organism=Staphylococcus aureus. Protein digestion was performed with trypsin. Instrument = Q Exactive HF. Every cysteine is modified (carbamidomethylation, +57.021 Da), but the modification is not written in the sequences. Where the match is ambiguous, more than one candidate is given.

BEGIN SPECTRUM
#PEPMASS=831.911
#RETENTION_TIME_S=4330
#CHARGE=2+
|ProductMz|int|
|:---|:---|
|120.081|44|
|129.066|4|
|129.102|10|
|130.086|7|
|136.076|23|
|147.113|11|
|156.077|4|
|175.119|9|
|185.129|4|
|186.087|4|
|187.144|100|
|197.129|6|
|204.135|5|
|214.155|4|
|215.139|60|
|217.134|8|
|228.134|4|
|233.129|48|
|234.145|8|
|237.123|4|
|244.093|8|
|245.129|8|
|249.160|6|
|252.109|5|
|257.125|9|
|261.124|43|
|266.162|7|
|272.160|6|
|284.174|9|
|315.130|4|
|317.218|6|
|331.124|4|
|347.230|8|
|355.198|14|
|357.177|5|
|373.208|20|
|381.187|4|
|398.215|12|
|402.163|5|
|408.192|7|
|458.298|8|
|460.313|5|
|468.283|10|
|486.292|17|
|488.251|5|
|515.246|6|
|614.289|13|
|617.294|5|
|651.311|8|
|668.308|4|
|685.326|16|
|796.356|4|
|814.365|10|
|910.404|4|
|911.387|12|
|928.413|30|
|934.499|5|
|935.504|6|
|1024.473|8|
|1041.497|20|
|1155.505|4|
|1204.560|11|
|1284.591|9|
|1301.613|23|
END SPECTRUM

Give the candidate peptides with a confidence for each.
TLFPYINEASENHK, probability 99%

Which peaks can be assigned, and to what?
120.08,F immonium
129.10,y_1-H2O
130.09,y_1-NH3
136.08,Y immonium
147.11,y_1
187.14,a_2
197.13,b_2-H2O
215.14,b_2
217.13,internal FP-CO
228.13,internal IN
233.13,internal PY-CO
244.09,internal NE
245.13,internal FP
252.11,internal NH
261.12,internal PY
266.16,y_2-H2O
284.17,y_2
315.13,internal NEA
331.12,internal SEN
357.18,internal INE
381.19,y_3-NH3
398.22,y_3
402.16,internal NEAS
408.19,internal FPY
488.25,internal PYIN
614.29,y_5
617.29,internal PYINE
651.31,y_11^2+
685.33,y_6
796.36,y_7-H2O
814.37,y_7
910.40,y_8-H2O
911.39,y_8-NH3
928.41,y_8
1024.47,y_9-NH3
1041.50,y_9
1204.56,y_10
1284.59,y_11-NH3
1301.61,y_11

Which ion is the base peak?
For m/z 187.144, the assignment is a_2: the first 2 residues (TL), charge 1+, minus CO.

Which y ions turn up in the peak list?
y1, y2, y3, y5, y6, y7, y8, y9, y10 and y11.

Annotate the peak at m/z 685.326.
m/z 685.326 = y_6; the last 6 residues (ASENHK), charge 1+.